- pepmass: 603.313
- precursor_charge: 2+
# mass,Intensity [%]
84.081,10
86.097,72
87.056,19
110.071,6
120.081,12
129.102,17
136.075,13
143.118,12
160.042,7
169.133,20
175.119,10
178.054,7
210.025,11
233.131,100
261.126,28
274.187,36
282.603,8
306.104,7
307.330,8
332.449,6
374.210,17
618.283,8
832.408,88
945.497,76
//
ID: M[Oxidation]ILTLNDDVR - 99%
Mods: oxidation on M1 | Elemental formula: C50H88N14O18S | Theoretical neutral mass: 1204.6122 Da | Bonds covered: 5 of 9 | Precursor neutral mass: 1204.611 Da | Residues whose order the peaks leave open: M1-I2, T4-L5, N6-D8
Peak identities: 86.097 (imm(L/I)) | 87.056 (imm(N)) | 175.119 (y1) | 233.131 (a2) | 261.126 (b2) | 274.187 (y2) | 374.210 (b3) | 618.283 (y5) | 832.408 (y7) | 945.497 (y8)

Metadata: The biological material was derived from Flavobacterium johnsoniae. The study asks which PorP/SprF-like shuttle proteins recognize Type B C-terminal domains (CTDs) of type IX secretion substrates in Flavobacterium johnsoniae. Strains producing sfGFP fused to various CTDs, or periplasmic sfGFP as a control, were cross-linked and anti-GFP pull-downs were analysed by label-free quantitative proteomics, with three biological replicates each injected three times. Recorded for this sample: strain: CJ1827 (streptomycin-resistant derivative of ATCC 17061); material: cell lysate; medium: Casitone Yeast Extract (CYE); extract: anti-GFP co-immunoprecipitation after DSSO cross-linking. Proteins were subjected to digestion with trypsin. MS/MS acquired on Q Exactive Plus. Processing: isotope clusters collapsed and converted to charge 1; other peaks left as measured.